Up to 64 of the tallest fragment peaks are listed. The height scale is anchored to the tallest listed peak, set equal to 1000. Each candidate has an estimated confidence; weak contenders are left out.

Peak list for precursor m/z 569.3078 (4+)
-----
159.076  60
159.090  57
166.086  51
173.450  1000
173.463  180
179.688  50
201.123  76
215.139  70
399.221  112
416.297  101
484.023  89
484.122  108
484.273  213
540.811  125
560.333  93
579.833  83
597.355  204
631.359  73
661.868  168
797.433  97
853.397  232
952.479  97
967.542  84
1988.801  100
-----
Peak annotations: 416.30 y3 +IRK, 797.43 y6 +HED, 399.22 y6²⁺, 967.54 y8 +GI, 484.27 y8²⁺, 540.81 y9²⁺ +I, 597.36 y10²⁺ +I, 661.87 y11²⁺ +E, 159.08 b2 +GT, 853.40 b8, 952.48 b9 +V, 201.12 int(LS), 215.14 int(TL)
Proposed peptide: GTLHLSDEVEIIGIHEDIRK
Posterior probability: 90%
Molecular formula: C99H164N28O33
Mass error: +0.2 ppm
Share of listed intensity explained: 46%
Backbone bonds with an ion: 8 of 19
Order not shown by the fragments: G1-T2, L3-E8, G13-I14, H15-D17, I18-K20

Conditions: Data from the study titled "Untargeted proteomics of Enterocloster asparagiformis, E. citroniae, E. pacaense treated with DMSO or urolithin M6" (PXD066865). Sample conditions: material: cell lysate; treatment: vehicle (DMSO); time: 4 h. Protease for the digest: trypsin. Acquisition was done on Orbitrap Fusion.